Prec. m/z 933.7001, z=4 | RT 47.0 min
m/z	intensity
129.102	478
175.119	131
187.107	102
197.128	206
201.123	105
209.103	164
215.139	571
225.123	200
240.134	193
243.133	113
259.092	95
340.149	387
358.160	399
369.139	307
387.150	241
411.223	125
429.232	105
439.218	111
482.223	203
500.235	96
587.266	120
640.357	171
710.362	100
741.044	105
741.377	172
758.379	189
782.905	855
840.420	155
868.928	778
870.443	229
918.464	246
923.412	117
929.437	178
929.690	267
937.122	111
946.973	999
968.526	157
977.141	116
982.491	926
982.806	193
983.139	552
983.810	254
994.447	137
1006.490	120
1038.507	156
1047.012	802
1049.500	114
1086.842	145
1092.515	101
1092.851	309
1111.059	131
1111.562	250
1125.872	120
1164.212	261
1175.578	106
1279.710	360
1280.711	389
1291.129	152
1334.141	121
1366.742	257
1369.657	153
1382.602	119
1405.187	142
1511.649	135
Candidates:
1. ELDVEEAHAASTEEKEAGVGN(deam)GTC(cam)APVRLPFSGFR | 0.99
Modifications: deamidation on N21 and carbamidomethylation on C24
Calculated mass: 3730.7533 Da
Precursor mass error: +4.8 ppm
Cleavages seen: 20 of 34
From protein: m7GpppX diphosphatase (DCPS, Q96C86)
Position in protein: 14-48
Species: Homo sapiens
Ions assigned:
175.119  y1
197.128  int(PV)
209.103  int(AH)
215.139  a2
225.123  b2-H2O
243.133  b2
259.092  int(EE)
340.149  b3-H2O
358.160  b3
439.218  b4-H2O
710.362  y6
741.044  y21^3
741.377  y21^3 13C
782.905  y14^2
840.420  y15^2
868.928  y16^2
918.464  y17^2
923.412  b8
929.437  precursor-NH3^4
929.690  precursor-NH3^4 13C
937.122  y27^3
946.973  y18^2
982.491  y19^2
982.806  y28^3
983.139  y28^3 13C
994.447  b9
1006.490  y29^3
1038.507  y20-NH3^2
1047.012  y20^2
1049.500  y30^3
1092.515  y31^3
1092.851  y31^3 13C
1111.059  y21^2
1111.562  y21^2 13C
1175.578  y22^2
1334.141  y25^2
1369.657  y26^2
1382.602  b13
1405.187  y27^2
1511.649  b14

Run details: Sample from Homo sapiens. Experimental condition: clinical group: histologically normal; time: fetal; material: heart; extract: basic reversed-phase peptide fractionation; method: basic reversed-phase fractionation, LTQ Orbitrap Elite; fraction: 07. Peptides were generated by digestion with trypsin. Frag. method: HCD.